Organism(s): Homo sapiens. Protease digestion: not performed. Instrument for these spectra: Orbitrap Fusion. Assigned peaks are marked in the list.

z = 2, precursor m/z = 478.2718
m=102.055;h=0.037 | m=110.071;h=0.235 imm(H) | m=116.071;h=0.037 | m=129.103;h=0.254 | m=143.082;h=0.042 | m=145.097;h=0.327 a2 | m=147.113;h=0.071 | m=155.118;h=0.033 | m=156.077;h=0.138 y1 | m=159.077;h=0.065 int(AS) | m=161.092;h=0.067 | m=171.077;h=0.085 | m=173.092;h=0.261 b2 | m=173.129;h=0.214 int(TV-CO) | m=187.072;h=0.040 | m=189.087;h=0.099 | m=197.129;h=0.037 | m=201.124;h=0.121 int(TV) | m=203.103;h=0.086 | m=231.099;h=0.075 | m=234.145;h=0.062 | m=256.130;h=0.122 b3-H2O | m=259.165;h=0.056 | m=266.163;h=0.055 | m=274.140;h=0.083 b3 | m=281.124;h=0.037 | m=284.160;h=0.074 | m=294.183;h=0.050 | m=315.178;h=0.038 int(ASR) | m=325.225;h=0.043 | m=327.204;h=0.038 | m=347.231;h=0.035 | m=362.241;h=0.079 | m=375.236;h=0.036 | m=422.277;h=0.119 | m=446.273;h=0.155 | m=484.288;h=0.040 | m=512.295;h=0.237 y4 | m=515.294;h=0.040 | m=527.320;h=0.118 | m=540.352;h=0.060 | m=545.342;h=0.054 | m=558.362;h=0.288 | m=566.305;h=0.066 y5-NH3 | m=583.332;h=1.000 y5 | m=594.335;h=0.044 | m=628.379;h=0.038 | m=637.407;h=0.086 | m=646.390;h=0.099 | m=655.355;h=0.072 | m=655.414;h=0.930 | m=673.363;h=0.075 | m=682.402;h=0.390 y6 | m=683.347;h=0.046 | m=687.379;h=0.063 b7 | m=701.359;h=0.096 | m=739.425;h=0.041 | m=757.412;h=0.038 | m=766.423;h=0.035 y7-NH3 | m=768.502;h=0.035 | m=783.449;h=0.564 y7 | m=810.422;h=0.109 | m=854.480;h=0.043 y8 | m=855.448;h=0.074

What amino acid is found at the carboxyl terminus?
Histidine, H.

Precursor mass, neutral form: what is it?
Taking the proton mass 1.00728 off the m/z and then multiplying by 2 gives 954.529 Da.

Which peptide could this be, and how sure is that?
1) TATVASRIH, probability 99%

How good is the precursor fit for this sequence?
Computed m/z 478.2696, giving +4.6 ppm error.

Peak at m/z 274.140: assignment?
At m/z 274.140: b3, corresponding to the first 3 residues (TAT), charge 1+.